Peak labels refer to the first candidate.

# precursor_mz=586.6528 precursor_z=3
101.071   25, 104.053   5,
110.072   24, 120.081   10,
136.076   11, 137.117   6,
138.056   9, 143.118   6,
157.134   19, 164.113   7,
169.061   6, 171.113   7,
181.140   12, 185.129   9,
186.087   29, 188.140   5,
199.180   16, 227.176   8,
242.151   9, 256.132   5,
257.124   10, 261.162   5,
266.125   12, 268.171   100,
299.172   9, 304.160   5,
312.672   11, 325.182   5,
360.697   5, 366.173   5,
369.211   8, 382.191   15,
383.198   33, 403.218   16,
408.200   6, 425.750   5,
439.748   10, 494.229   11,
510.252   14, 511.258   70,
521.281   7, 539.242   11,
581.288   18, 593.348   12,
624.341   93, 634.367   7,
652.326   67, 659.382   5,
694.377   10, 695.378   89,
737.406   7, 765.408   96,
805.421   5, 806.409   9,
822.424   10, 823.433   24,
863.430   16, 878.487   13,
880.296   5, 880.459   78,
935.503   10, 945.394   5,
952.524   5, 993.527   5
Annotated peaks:
181.140: y1 +R[+6.0201]
268.171: y2 +S
383.198: y3 +D
511.258: y4 +Q
256.132: y4(2+)
624.341: y5 +L
312.672: y5(2+)
695.378: y6 +A
823.433: y7 +Q
880.459: y8 +G
382.191: b3 +LMH
510.252: b4 +Q
581.288: b5 +A
652.326: b6 +A
765.408: b7 +L
878.487: b8 +L
439.748: b8(2+)
935.503: b9 +G
164.113: y1-NH3
366.173: y3-NH3
494.229: y4-NH3
304.160: y5-NH3(2+)
805.421: y7-H2O
806.409: y7-NH3
403.218: y7-H2O(2+)
863.430: y8-NH3
143.118: LG-CO internal
157.134: AL-CO internal
171.113: LG internal
185.129: AL internal
186.087: GQ internal
199.180: LL-CO internal
227.176: LL internal
242.151: LQ internal
257.124: GQA internal
266.125: HQ internal
299.172: LGQ internal
408.200: HQAA internal
101.071: Imm-Q
104.053: Imm-M
110.072: Imm-H
Rank 1: LMHQAALLGQALQDSR[+6.0201] - 0.99
Theoretical neutral mass: 1756.9350 Da
Matched intensity: 86%
Bond coverage: 13 of 15
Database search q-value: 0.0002
Source protein: Thioredoxin reductase 1, cytoplasmic (TXNRD1, Q16881)
Residues: 219-234
Organism: Homo sapiens
Observed mass: 1756.937 Da
Residues the ladder does not order: L1-H3

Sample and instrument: The sample analysed here came from Homo sapiens. Sample details: strain: SNU-1; material: cells; health: stomach cancer; fraction: fraction 7. Proteins were subjected to digestion with trypsin. Instrument and fragmentation method: Q Exactive, HCD.